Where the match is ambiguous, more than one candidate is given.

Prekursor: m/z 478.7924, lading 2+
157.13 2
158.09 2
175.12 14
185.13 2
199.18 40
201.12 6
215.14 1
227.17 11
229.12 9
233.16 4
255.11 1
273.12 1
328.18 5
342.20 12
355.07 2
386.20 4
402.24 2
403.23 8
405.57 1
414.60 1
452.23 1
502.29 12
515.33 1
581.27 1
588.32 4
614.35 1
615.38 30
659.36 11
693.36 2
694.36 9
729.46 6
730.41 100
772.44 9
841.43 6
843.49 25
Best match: IIDLVLDR 0.99
Formula: C43H77N11O13
Explained intensity: 80%
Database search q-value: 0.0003
Measured neutral mass: 955.570 Da
Order not fixed by the main ion series: L6-D7
Marked peaks:
* 158.09 = y1-NH3
* 175.12 = y1
* 199.18 = a2
* 201.12 = int ID-CO
* 227.17 = b2
* 229.12 = int ID
* 273.12 = y2-NH3
* 328.18 = int DLV
* 342.20 = b3
* 386.20 = y3-NH3
* 403.23 = y3
* 502.29 = y4
* 615.38 = y5
* 730.41 = y6
* 843.49 = y7

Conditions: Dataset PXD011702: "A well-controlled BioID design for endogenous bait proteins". The sample was sourced from Homo sapiens. Recorded for this sample: strain: HCT116; material: cells; treatment: doxorubicin and biotin; dose: doxorubicin 1 µM; biotin 50 µM; time: 24 h; medium: McCoy's 5A with dialyzed FBS; extract: streptavidin enrichment of biotinylated proteins. Proteins were digested with trypsin. MS/MS acquired on Q Exactive. Fragment m/z values are singly charged equivalents where a charge could be assigned, and as recorded otherwise.